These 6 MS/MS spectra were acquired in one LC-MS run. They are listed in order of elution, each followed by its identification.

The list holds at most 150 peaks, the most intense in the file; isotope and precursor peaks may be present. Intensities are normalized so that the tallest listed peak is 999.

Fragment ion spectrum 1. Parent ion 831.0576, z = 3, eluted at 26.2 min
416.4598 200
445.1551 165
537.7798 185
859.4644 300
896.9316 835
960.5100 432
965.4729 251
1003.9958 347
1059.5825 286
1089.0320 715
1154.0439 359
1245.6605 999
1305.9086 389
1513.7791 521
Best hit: ANEGNNVDTGHHGEVTSGVGAAIER
Conf.: 90%
Explained intensity: 60% | Cleavages seen: 6 of 24 | Taxon: Arabidopsis thaliana | Neutral mass: 2490.151 Da | Stretches of unproven order: A1-E3, G4-V7, D8-H12, G13-E14, S17-R25
What each peak is: y(9) = 859.4644, y(18)++ = 896.9316, y(10) = 960.5100, y(11) = 1059.5825, y(22)++ = 1089.0320, y(13) = 1245.6605

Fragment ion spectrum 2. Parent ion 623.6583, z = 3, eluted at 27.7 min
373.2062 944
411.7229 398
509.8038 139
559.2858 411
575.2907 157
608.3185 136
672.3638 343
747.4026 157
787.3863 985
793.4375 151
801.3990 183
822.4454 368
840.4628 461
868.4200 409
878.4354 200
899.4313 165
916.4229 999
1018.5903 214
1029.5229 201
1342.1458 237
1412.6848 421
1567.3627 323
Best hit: LTNKPNATIEDLGEPEK
Conf.: 90%
Explained intensity: 66% | Cleavages seen: 7 of 16 | Taxon: Arabidopsis thaliana | Neutral mass: 1867.953 Da | Stretches of unproven order: T2-K4, P5-T8, L12-E14, P15-K17
What each peak is: y(3) = 373.2062, b(8)-H2O++ = 411.7229, y(6) = 672.3638, y(7) = 787.3863, b(8)-H2O = 822.4454, b(8) = 840.4628, y(16)++ = 878.4354, y(8) = 916.4229, y(9) = 1029.5229, y(13) = 1412.6848

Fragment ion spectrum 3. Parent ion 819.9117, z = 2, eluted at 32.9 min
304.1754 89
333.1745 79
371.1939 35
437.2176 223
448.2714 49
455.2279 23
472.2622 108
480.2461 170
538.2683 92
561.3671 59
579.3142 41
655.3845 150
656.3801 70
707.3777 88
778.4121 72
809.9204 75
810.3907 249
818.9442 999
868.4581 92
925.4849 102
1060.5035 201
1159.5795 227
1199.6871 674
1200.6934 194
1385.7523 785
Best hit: KLENNDFAGAVFEGK
Conf.: 90%
Explained intensity: 20% | Cleavages seen: 6 of 14 | Neutral mass: 1637.809 Da | Stretches of unproven order: K1-D6, G9-A10, E13-K15
What each peak is: y(3) = 333.1745, y(4) = 480.2461, y(5) = 579.3142, y(7) = 707.3777, y(8) = 778.4121, y(9) = 925.4849, b(10) = 1060.5035, b(11) = 1159.5795

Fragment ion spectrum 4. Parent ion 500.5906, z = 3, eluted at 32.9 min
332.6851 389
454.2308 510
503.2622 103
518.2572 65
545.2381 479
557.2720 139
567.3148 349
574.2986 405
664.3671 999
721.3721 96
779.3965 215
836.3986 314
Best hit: KYPGGAFDPLGYSK
Conf.: 90%
Explained intensity: 98% | Cleavages seen: 6 of 13 | Taxon: Arabidopsis thaliana | Neutral mass: 1498.750 Da | Stretches of unproven order: K1-G5, G11-K14
What each peak is: y(6)++ = 332.6851, y(4) = 454.2308, b(5) = 503.2622, internal PGGAFD = 545.2381, b(6)-NH3 = 557.2720, y(5) = 567.3148, b(6) = 574.2986, y(6) = 664.3671, b(7) = 721.3721, y(7) = 779.3965, b(8) = 836.3986

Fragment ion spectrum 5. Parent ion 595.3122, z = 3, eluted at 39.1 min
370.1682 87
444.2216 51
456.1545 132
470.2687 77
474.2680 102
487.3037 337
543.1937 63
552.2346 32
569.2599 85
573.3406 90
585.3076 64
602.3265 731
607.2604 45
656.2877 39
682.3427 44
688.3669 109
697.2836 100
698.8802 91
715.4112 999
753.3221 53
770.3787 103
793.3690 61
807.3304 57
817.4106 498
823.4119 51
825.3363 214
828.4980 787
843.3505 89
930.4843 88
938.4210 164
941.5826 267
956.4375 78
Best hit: GATASPDDQLLIDQLAR
Conf.: 90%
Explained intensity: 73% | Cleavages seen: 6 of 16 | Neutral mass: 1782.915 Da | Stretches of unproven order: G1-S5, P6-Q9, Q14-R17
What each peak is: b(5)-H2O = 370.1682, y(4)-NH3 = 470.2687, y(4) = 487.3037, internal PDDQL = 569.2599, y(5)-NH3 = 585.3076, y(5) = 602.3265, internal PDDQLL = 682.3427, b(8)-H2O = 697.2836, y(12)++ = 698.8802, y(6) = 715.4112, b(9)-H2O = 825.3363, y(7) = 828.4980, b(9) = 843.3505, b(10)-H2O = 938.4210, y(8) = 941.5826, b(10) = 956.4375

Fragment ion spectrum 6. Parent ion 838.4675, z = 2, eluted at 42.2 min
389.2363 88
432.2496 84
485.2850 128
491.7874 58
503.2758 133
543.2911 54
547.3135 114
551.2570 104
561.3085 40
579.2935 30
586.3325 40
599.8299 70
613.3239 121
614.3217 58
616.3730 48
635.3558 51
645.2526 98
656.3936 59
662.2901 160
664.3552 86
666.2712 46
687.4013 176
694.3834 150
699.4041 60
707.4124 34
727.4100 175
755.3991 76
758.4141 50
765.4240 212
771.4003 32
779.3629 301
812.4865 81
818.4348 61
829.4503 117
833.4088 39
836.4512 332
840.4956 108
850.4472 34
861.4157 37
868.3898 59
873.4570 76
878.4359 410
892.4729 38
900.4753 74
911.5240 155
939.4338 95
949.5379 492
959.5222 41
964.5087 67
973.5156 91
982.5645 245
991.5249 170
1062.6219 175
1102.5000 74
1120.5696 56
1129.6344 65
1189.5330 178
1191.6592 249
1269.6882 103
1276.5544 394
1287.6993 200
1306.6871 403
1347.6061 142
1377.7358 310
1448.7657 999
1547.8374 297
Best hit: KVAADEILAAFSAIEK
Conf.: 99%
Explained intensity: 57% | Cleavages seen: 12 of 15 | Neutral mass: 1674.920 Da | Stretches of unproven order: S12-A13, I14-K16
What each peak is: y(3) = 389.2363, b(10)++ = 491.7874, y(5) = 547.3135, b(12)-H2O++ = 599.8299, b(13)-H2O++ = 635.3558, y(6) = 694.3834, a(7) = 699.4041, b(7) = 727.4100, y(7) = 765.4240, a(8) = 812.4865, y(8)-H2O = 818.4348, precursor-H2O++ = 829.4503, y(8) = 836.4512, b(8) = 840.4956, b(9) = 911.5240, y(9) = 949.5379, b(10) = 982.5645, y(10) = 1062.6219, b(11) = 1129.6344, y(11) = 1191.6592, b(13)-H2O = 1269.6882, b(13) = 1287.6993, y(12) = 1306.6871, y(13) = 1377.7358, y(14) = 1448.7657, y(15) = 1547.8374

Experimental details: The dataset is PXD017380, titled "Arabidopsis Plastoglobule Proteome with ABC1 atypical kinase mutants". Source organism: Arabidopsis thaliana. Recorded for this sample: strain: Col-0; time: 2.5 weeks growth; medium: soil, 16 hour photoperiod. Peptides were produced with trypsin as the protease. Spectra from Q Exactive.